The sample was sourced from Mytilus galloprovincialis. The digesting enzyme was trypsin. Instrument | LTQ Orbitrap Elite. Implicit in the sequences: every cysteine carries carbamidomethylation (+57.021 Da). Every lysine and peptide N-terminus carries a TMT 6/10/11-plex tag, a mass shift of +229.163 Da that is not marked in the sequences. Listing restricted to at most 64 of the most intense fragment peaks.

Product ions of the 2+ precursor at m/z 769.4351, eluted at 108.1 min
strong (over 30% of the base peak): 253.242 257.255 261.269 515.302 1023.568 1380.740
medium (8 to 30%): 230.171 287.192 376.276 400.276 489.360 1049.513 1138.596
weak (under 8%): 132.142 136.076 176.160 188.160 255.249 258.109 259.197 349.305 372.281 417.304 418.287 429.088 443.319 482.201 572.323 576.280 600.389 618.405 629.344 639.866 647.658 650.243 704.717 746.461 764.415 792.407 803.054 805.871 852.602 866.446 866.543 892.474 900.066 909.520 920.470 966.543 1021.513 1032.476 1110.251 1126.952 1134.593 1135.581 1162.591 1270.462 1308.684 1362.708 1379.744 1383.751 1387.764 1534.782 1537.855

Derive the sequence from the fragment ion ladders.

The uncharged mass of the precursor at m/z 769.4351 (2+) is 1536.856 Da.

y-ion series, C-terminus onward, starting at 19.018 (water plus a proton):
y1 376.276: +357.258 = K(+229.16)
y2 489.360: +113.084 = L/I
y3 618.405: +129.045 = E
y4 746.461: +128.056 = Q
y5 909.520: +163.059 = Y
y6 966.543: +57.023 = G
y7 1023.568: +57.025 = G
y8 1138.596: +115.028 = perhaps D
Difference between MH+ and the last y ion: 399.27 = perhaps A + V, or G + L/I, after taking off the terminal +229.16 (order unknown)

Start at 1.007 (a proton) and follow the b series from the N-terminus:
b1 287.192: +286.185 = G with the terminal +229.16
b2 400.276: +113.084 = L/I
b3 515.302: +115.026 = perhaps D
b4 572.323: +57.021 = G
b5 629.344: +57.021 = G
b6 792.407: +163.063 = Y
b7 920.470: +128.063 = Q
b8 1049.513: +129.043 = E
b9 1162.591: +113.078 = L/I
(MH+ - H2O) less the final b ion: 357.26 = K(+229.16)

These singly charged ions give only part of the sequence: GL<115.026>GGYQELK. Any L could be I.

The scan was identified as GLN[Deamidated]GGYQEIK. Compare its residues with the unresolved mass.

N[Deamidated] weighs 115.027, for the gap of 115.026.
Its calculated mass is 1536.855 Da, and the precursor gives 1536.856.

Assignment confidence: firm
Peaks accounted for: 136.076 immonium Y; 230.171 cleaved tag; 259.197 a1; 287.192 b1; 372.281 a2; 376.276 y1; 400.276 b2; 489.360 y2; 515.302 b3; 572.323 b4; 600.389 y3-H2O; 618.405 y3; 629.344 b5; 746.461 y4; 764.415 a6; 792.407 b6; 892.474 a7; 909.520 y5; 920.470 b7; 966.543 y6; 1021.513 a8; 1023.568 y7; 1032.476 b8-NH3; 1049.513 b8; 1134.593 a9; 1138.596 y8; 1162.591 b9; 1537.855 precursor